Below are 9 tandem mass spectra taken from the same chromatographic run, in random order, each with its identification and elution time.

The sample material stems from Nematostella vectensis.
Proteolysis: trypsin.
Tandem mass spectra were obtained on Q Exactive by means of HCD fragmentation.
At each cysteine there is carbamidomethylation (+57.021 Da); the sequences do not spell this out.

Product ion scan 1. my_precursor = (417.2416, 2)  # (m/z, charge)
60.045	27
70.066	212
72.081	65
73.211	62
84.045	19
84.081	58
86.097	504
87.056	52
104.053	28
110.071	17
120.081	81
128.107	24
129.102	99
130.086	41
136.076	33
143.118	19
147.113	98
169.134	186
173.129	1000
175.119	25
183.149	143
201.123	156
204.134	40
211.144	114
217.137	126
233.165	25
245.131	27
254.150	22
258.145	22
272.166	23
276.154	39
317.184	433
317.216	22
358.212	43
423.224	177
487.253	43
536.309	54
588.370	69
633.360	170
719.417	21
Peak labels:
a(1)+ 60.045
imm P 70.066
imm E-H2O 84.045
imm K-NH3 84.081
imm L/I 86.097
imm F 120.081
y(1)-H2O+ 129.102
y(1)-NH3+ 130.086
y(1)+ 147.113
a(2)+ 173.129
int(LP-CO) 183.149
b(2)+ 201.123
int(LP) 211.144
y(2)-H2O+ 258.145
y(2)+ 276.154
y(5)++ 317.184
int(PIF) 358.212
y(3)+ 423.224
int(PIFE) 487.253
y(4)+ 536.309
y(5)+ 633.360
Sequence: SLPIFEK (very strong, 99%)
Elution time: 73.2 minutes

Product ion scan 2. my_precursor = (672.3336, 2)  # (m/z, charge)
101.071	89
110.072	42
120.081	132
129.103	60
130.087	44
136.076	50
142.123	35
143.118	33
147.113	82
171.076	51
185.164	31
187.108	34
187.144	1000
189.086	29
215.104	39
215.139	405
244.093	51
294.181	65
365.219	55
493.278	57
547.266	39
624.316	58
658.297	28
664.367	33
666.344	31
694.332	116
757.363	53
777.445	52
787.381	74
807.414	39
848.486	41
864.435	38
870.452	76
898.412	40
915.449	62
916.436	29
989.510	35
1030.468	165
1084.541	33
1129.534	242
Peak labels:
imm Q 101.071
imm F 120.081
y(1)-H2O+ 129.103
y(1)-NH3+ 130.087
imm Y 136.076
y(1)+ 147.113
int(VD-CO) 187.108
a(2)+ 187.144
int(VD) 215.104
b(2)+ 215.139
int(DQ) 244.093
y(2)+ 294.181
y(3)+ 365.219
y(4)+ 493.278
y(5)+ 624.316
y(6)+ 787.381
y(7)-NH3+ 898.412
y(8)+ 1030.468
y(9)+ 1129.534
Sequence: TIVDQYMQAFK (strong, 90%)
Elution time: 107.6 minutes

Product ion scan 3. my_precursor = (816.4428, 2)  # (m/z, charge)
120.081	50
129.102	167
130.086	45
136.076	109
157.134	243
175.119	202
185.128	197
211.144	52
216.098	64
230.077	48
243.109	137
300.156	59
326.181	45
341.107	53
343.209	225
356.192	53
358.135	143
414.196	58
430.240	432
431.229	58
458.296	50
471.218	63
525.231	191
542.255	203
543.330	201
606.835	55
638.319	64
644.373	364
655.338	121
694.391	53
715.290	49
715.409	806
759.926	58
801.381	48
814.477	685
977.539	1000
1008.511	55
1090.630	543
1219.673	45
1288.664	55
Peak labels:
imm Y 136.076
a(2)+ 157.134
y(1)+ 175.119
b(2)+ 185.128
int(DN) 230.077
int(NQ) 243.109
b(3)+ 300.156
y(3)-NH3+ 326.181
y(3)+ 343.209
int(NQL) 356.192
int(DNQ) 358.135
b(4)+ 414.196
y(4)+ 430.240
int(LDNQ) 471.218
b(5)-NH3+ 525.231
b(5)+ 542.255
y(5)+ 543.330
b(6)-NH3+ 638.319
y(6)+ 644.373
b(6)+ 655.338
y(7)+ 715.409
b(7)-NH3+ 801.381
y(8)+ 814.477
y(9)+ 977.539
y(10)+ 1090.630
Sequence: ALDNQLYVATISPAR (very strong, 99%)
Elution time: 89.2 minutes

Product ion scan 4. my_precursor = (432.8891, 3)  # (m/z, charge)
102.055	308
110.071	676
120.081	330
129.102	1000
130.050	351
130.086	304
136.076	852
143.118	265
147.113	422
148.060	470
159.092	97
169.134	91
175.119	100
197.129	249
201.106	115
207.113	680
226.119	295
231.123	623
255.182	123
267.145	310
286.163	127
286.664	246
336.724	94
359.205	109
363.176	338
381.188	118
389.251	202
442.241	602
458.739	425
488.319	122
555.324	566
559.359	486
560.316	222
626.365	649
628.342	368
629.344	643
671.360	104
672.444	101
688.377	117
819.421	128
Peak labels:
imm H 110.071
y(1)-H2O+ 129.102
y(1)-NH3+ 130.086
y(1)+ 147.113
imm W 159.092
b(2)-H2O+ 226.119
b(3)-H2O+ 363.176
b(3)+ 381.188
y(7)++ 458.739
y(4)+ 560.316
y(5)+ 688.377
y(6)+ 819.421
Sequence: DKHPMQWNIK (very strong, 99%)
Likely also present: RAVDLALAVNKK/3 at m/z 433.27, with y(3)+ 389.251, b(4)+ 442.241, y(4)+ 488.319, b(5)+ 555.324, y(5)+ 559.359, b(6)+ 626.365, y(6)+ 672.444
Elution time: 50.8 minutes

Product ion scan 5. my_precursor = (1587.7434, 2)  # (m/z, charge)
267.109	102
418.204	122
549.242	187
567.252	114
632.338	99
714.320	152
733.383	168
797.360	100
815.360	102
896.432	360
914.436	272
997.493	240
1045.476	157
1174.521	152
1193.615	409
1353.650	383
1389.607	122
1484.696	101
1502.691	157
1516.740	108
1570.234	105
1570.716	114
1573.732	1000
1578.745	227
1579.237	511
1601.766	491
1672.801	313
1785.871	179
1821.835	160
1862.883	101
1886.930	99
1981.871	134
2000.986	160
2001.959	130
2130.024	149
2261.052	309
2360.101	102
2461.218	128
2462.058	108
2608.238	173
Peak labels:
b(2)+ 267.109
y(3)+ 418.204
b(5)-H2O+ 549.242
b(5)+ 567.252
y(5)+ 632.338
b(6)+ 714.320
y(6)+ 733.383
b(7)-H2O+ 797.360
b(7)+ 815.360
b(8)+ 914.436
y(8)+ 997.493
b(9)+ 1045.476
b(10)+ 1174.521
y(10)+ 1193.615
y(11)+ 1353.650
b(12)+ 1389.607
b(13)-H2O+ 1484.696
b(13)+ 1502.691
y(13)+ 1573.732
precursor-H2O++ 1578.745
precursor-NH3++ 1579.237
b(14)+ 1601.766
y(14)+ 1672.801
y(15)+ 1785.871
b(16)+ 1821.835
y(16)+ 1886.930
b(17)+ 1981.871
y(17)+ 2000.986
y(18)+ 2130.024
y(19)+ 2261.052
y(20)+ 2360.101
y(22)+ 2608.238
Sequence: HENSVFTVMENTLVGYCPVTYTTLNER (very strong, 99%)
Elution time: 129.4 minutes

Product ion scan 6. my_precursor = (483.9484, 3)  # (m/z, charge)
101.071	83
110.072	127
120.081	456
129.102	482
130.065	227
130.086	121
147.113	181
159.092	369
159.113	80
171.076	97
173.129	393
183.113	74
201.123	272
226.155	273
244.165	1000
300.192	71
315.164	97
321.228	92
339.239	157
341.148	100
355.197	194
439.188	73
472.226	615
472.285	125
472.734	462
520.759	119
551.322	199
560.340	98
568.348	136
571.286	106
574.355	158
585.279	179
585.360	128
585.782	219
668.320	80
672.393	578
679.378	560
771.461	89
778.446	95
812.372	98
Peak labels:
imm Q 101.071
y(1)-H2O+ 129.102
y(1)-NH3+ 130.086
y(1)+ 147.113
int(SI-CO) 173.129
int(SI-H2O) 183.113
int(SI) 201.123
b(2)+ 226.155
y(2)+ 244.165
int(VSI) 300.192
int(QVS) 315.164
b(3)-H2O+ 321.228
b(3)+ 339.239
int(PDQ) 341.148
y(3)-H2O+ 355.197
b(5)+ 551.322
y(5)+ 585.360
y(6)+ 672.393
b(6)+ 679.378
y(7)+ 771.461
b(7)+ 778.446
Sequence: KPLPDQVSIVEPK (very strong, 99%)
Elution time: 63.8 minutes

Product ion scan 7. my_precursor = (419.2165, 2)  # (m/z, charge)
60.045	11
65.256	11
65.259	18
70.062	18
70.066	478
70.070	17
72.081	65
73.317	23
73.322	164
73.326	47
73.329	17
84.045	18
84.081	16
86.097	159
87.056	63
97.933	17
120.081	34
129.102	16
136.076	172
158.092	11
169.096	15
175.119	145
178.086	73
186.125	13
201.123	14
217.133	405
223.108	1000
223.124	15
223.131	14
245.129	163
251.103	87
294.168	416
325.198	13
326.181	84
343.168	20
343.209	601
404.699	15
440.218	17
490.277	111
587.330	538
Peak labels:
a(1)+ 60.045
imm P 70.066
imm F 120.081
imm Y 136.076
y(1)-NH3+ 158.092
int(PA) 169.096
y(1)+ 175.119
int(PF-CO) 217.133
a(2)+ 223.108
int(PF) 245.129
b(2)+ 251.103
y(5)++ 294.168
y(3)-H2O+ 325.198
y(3)-NH3+ 326.181
y(3)+ 343.209
y(4)+ 490.277
y(5)+ 587.330
Sequence: SYPFPAR (very strong, 98%)
Elution time: 58.3 minutes

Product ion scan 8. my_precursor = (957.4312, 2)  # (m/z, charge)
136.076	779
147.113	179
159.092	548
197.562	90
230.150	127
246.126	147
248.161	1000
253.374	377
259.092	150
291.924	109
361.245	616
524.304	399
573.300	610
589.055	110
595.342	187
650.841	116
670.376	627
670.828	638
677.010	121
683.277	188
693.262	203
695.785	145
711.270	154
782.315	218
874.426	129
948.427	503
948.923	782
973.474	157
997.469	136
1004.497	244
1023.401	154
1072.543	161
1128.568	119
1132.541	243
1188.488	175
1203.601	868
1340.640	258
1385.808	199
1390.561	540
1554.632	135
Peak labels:
imm Y 136.076
y(1)+ 147.113
imm W 159.092
y(2)-H2O+ 230.150
y(2)+ 248.161
b(2)+ 259.092
y(3)+ 361.245
y(4)+ 524.304
y(5)+ 595.342
y(11)++ 670.828
a(5)+ 683.277
b(5)-H2O+ 693.262
b(11)++ 695.785
b(5)+ 711.270
b(6)+ 782.315
precursor-H2O++ 948.427
precursor-NH3++ 948.923
y(8)+ 1004.497
b(8)-H2O+ 1023.401
y(9)+ 1132.541
b(9)+ 1188.488
y(10)+ 1203.601
y(11)+ 1340.640
b(11)+ 1390.561
Sequence: EEWEHAQMFMAYLTK (very strong, 99%)
Elution time: 111.1 minutes

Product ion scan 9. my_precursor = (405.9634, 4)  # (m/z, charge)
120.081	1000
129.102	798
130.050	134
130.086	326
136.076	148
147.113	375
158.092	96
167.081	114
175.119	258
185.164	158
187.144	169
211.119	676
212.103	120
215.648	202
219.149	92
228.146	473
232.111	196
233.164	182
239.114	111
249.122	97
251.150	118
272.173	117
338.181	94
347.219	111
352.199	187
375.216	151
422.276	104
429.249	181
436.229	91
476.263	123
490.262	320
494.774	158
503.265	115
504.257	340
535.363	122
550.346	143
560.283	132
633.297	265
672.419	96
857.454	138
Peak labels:
imm F 120.081
y(1)-H2O+ 129.102
y(1)-NH3+ 130.086
y(1)+ 147.113
b(2)-NH3+ 211.119
b(2)+ 228.146
int(HL) 251.150
a(3)+ 347.219
b(3)+ 375.216
y(3)+ 422.276
y(7)++ 429.249
int(NAHL) 436.229
a(4)+ 476.263
y(8)++ 494.774
b(4)+ 504.257
y(4)+ 535.363
b(5)+ 633.297
y(5)+ 672.419
Sequence: ARFEEMNAHLFKK (very strong, 99%)
Elution time: 52.4 minutes